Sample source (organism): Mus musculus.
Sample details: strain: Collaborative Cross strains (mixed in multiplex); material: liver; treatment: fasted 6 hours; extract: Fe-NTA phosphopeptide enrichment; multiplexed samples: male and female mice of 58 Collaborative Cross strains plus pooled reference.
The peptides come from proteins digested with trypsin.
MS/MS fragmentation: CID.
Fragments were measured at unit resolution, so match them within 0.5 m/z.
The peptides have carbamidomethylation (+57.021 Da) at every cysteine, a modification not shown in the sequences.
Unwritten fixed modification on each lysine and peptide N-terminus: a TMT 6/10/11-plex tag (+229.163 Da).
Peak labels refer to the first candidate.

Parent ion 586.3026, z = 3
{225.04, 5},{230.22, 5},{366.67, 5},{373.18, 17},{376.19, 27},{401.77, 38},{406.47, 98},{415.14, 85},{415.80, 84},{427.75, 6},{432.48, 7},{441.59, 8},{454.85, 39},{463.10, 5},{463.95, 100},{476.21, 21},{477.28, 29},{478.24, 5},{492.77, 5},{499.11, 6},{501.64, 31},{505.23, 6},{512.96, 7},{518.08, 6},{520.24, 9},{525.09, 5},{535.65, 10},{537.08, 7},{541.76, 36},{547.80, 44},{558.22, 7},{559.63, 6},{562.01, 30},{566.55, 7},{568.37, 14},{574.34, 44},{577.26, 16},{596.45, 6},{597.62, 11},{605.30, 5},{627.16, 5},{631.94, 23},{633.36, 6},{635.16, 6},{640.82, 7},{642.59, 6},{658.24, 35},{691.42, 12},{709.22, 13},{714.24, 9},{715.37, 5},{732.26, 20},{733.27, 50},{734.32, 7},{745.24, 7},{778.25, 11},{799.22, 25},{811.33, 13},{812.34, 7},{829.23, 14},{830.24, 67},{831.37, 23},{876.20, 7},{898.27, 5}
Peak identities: 376.19 y1+, 477.28 y2+, 732.26 y5+, 829.23 y6+, 415.14 y6++, 463.95 y7++, 535.65 y9++, 562.01 b8++, 605.30 b9++, 640.82 b10++, 577.26 y10-H3PO4++, 733.27 b5-H3PO4+, 631.94 b10-H2O++, 734.32 b5-H3PO4+ isotope
Proposed sequence: EFT(ph)GSPPPSATK, 0.60 or EFTGS(ph)PPPSATK, 0.35
The site of the modification is ambiguous.
Source protein: TBC1 domain family member 5 (Tbc1d5, Q80XQ2)
Organism: Mus musculus
Measured neutral mass: 1755.886 Da